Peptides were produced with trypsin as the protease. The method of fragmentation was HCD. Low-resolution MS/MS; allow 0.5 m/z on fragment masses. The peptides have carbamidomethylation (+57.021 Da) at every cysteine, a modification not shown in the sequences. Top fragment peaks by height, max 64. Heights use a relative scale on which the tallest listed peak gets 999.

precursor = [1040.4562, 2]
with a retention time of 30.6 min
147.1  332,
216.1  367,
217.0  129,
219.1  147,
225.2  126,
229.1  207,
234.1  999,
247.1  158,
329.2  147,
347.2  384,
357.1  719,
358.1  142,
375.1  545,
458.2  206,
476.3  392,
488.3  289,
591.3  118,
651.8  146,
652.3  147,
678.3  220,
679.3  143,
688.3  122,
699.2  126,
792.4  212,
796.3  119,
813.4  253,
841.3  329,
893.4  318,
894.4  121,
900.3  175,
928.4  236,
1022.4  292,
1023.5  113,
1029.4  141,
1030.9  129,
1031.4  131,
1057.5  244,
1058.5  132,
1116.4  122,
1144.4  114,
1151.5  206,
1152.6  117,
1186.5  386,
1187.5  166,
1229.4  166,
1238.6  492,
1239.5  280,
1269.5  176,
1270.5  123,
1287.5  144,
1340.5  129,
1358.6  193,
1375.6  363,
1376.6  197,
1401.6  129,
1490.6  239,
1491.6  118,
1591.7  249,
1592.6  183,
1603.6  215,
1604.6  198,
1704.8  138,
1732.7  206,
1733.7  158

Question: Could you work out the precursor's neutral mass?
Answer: Evaluating 2 × (m/z − 1.00728) gives 2078.898 Da.

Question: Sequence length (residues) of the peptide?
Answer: A total of 18 residues.

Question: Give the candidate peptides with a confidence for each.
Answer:
- QSLMGTEFEYTDSESEVK | 0.98

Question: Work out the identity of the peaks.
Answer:
m/z 147.1: y1
m/z 375.1: y3
m/z 591.3: y5
m/z 678.3: y6
m/z 1057.5: y9
m/z 1186.5: y10
m/z 216.1: b2
m/z 329.2: b3
m/z 1023.5: b9
m/z 1287.5: b11
m/z 229.1: y2-NH3
m/z 1603.6: y14-NH3
m/z 1269.5: b11-H2O
m/z 894.4: y8 or b8
m/z 1031.4: parent-H2O^2
m/z 1058.5: y9+i
m/z 1187.5: y10+i
m/z 1604.6: y14-NH3+i